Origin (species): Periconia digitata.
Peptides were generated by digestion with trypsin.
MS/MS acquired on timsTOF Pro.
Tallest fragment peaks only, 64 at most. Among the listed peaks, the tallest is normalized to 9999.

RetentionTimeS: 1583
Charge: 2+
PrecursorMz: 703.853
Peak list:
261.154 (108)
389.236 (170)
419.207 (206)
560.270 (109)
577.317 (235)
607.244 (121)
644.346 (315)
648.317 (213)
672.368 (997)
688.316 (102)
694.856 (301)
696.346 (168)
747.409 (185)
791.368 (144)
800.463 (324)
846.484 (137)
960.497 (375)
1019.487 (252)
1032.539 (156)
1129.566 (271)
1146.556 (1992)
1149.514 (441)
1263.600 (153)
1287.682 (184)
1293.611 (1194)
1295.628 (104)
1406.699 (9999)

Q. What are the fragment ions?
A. 261.154 -> b2 | 389.236 -> y3 | 607.244 -> b5 | 672.368 -> y5 | 694.856 -> precursor-H2O^2 | 800.463 -> y6 | 960.497 -> y7 | 1146.556 -> y9 | 1293.611 -> y10 | 1406.699 -> precursor

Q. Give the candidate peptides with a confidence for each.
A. IFDAC[Carbamidomethyl]KPWLEK
Est. probability: 0.99

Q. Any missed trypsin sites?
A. Count: 0.